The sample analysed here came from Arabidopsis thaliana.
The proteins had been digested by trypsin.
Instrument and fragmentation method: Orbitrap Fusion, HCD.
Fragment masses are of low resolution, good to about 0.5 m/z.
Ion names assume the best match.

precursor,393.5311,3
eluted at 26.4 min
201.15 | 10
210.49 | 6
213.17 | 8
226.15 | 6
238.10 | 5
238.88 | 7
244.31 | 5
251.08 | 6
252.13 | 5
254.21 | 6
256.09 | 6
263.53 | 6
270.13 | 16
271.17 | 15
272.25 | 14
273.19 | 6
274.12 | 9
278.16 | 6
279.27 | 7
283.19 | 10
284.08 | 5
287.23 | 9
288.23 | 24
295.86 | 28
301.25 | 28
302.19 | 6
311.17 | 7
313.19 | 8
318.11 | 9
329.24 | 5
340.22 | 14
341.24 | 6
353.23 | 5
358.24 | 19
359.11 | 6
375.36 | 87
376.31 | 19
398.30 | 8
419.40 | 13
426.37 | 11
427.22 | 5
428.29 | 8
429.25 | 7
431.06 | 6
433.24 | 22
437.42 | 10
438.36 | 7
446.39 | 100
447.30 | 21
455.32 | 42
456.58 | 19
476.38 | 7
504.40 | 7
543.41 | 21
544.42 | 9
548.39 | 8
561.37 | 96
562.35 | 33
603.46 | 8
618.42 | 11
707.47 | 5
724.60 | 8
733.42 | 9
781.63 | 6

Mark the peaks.
288.23: y2 +LR; 375.36: y3 +S; 446.39: y4 +A; 724.60: y6 +YD; 301.25: b3 +GKD; 398.30: b4 +P; 455.32: b5 +G; 618.42: b6 +Y; 733.42: b7 +D; 543.41: y5-H2O; 707.47: y6-NH3; 283.19: b3-H2O; 358.24: b7-H2O 2+ or y3-NH3; 561.37: y5 or y10 2+; 376.31: y3 isotope; 447.30: y4 isotope; 544.42: y5-H2O isotope

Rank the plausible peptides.
GKDPGYDASLR
Confidence: 99%

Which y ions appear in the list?
y2, y3, y4 and y6.

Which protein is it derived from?
(thale cress) hypothetical protein (AT9943_LOCUS17021, A0A7G2F1H0), residues 144 to 154 (not unique: other genes encoding it, 2).